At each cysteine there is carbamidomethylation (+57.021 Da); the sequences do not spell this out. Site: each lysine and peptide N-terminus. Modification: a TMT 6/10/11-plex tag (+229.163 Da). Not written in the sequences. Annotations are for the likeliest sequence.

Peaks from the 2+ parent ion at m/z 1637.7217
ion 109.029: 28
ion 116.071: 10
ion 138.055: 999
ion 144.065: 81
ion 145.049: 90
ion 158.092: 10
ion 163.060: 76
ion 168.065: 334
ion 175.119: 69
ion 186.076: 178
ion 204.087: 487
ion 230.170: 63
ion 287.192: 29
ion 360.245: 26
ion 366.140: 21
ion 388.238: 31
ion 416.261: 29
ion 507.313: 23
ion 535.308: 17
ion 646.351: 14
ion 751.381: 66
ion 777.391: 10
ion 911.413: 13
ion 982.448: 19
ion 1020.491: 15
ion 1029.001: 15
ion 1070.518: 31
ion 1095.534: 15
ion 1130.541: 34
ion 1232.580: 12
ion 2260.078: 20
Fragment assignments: 175.119 = y1+ +R | 416.261 = y3+ +QI | 646.351 = y5+ +TE | 777.391 = y6+ +M | 287.192 = b1+ +G | 388.238 = b2+ +T | 535.308 = b3+ +F | 751.381 = b5+ +TD | 911.413 = b6+ +C | 982.448 = b7+ +A | 1095.534 = b8+ +L | 158.092 = y1-NH3+ | 360.245 = a2+ | 507.313 = a3+ | 138.055 = HexNAc fragment oxonium | 144.065 = HexNAc fragment oxonium | 168.065 = HexNAc-2H2O oxonium | 186.076 = HexNAc-H2O oxonium | 204.087 = HexNAc oxonium | 366.140 = HexHexNAc oxonium | 1029.001 = Y0++ | 1130.541 = Y1++ | 2260.078 = Y1+ | 230.170 = tag ion
Leading candidate: GTFTDCALAN(HexNAc2Hex5)MTEQIR selected as M+1 90%
Chemical formula: C129[13C]4H218N25[15N]O64S2
Matched intensity: 91%
Backbone bonds with an ion: 11 of 15
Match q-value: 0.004
From protein: Collagen alpha-2(VI) chain (COL6A2, P12110)
Residues: 131-146
Species: Homo sapiens
Residues whose order the peaks leave open: T4-D5, A9-N10, T12-E13, Q14-I15

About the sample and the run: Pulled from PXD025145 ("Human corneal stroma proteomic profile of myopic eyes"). The sample was obtained from Homo sapiens. Cross-sectional case-control study comparing the corneal stroma proteome of eyes with low versus high myopia, using lenticules removed during small incision lenticule extraction surgery. Nine eyes per group were pooled into three mixtures per group, labelled with TMT and analysed together in one multiplex split into fractions; key proteins were validated by PRM. Lenticule stroma pooled, SDT lysis, FASP trypsin digestion, TMT labelling (6 channels), high-pH reversed-phase fractionation; nano-LC C18, Q Exactive positive mode, data-dependent top-10 HCD. Conditions of this sample: run type: fraction series; material: corneal stroma tissue (surgical lenticule); clinical group: myopia; tmt channels: low myopia (3 pools) and high myopia (3 pools); fraction: fraction 8. Digested with trypsin. Mass spectrometer: Q Exactive. Fragmentation method: HCD.